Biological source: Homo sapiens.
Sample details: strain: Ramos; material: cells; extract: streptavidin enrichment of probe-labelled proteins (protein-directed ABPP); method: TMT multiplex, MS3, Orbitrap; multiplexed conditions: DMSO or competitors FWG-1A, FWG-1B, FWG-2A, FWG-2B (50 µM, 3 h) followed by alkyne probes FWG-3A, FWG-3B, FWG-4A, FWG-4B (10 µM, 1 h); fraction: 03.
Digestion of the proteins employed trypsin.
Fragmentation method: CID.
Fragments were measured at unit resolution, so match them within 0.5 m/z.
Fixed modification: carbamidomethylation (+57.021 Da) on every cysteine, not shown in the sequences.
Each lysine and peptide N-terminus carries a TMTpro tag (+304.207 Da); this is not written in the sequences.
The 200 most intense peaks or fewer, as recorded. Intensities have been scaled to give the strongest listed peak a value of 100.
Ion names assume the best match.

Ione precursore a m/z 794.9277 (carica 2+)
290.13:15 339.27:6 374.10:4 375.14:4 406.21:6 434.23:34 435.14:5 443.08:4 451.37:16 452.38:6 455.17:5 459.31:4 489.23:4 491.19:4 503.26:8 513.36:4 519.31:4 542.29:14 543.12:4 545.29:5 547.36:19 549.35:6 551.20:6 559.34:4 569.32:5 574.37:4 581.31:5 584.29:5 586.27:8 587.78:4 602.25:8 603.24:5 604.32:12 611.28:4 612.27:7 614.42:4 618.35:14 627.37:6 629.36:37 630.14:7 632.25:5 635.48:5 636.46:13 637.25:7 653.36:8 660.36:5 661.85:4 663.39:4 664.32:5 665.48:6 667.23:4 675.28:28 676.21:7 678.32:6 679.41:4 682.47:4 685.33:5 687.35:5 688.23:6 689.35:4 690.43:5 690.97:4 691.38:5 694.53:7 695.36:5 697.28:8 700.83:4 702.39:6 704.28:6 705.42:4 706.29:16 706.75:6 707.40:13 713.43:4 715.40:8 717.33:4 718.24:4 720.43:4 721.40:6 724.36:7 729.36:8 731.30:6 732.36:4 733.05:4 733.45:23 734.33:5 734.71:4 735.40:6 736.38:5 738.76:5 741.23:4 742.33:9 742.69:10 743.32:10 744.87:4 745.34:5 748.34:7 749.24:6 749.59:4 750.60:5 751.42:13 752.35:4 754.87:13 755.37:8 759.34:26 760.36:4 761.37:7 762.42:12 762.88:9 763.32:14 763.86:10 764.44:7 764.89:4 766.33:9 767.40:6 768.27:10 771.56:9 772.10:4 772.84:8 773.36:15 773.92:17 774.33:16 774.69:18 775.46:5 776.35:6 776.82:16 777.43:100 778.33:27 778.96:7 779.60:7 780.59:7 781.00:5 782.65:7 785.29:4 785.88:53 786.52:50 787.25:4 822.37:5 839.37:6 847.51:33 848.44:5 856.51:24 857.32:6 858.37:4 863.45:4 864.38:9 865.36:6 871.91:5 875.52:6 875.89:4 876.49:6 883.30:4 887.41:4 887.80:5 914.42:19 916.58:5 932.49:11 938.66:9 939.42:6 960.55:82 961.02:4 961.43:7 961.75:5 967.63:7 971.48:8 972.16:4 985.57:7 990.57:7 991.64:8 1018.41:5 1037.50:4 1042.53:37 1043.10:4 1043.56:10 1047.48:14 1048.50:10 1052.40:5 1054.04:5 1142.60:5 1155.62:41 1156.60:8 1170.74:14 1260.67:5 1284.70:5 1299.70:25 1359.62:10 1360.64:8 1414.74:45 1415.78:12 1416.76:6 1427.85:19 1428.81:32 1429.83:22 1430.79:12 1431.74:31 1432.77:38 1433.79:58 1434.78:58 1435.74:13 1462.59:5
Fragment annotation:
290.13,y2
629.36,y5
742.33,y6
856.51,y7
985.57,y8
1042.53,y9
1155.62,y10
434.23,b1
547.36,b2
604.32,b3
733.45,b4
847.51,b5
960.55,b6
1170.74,b8
1299.70,b9
1414.74,b10
612.27,y5-NH3
715.40,b4-H2O
785.88,p-H2O^2
435.14,b1 isotope
734.33,b4 isotope
848.44,b5 isotope
857.32,y7 isotope
1156.60,y10 isotope
1415.78,b10 isotope
Suggested sequence: ELGENLPIEDR - secure
Modifications: only the fixed ones; Theoretical neutral mass: 1587.8429 Da; Precursor error: -1.3 ppm; Matched intensity: 26%; Bond coverage: 9 of 10; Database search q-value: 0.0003; Protein: Serine/threonine-protein phosphatase 2A 65 kDa regulatory subunit A beta isoform (PPP2R1B, P30154); Location: 320-330; Observed mass: 1587.841 Da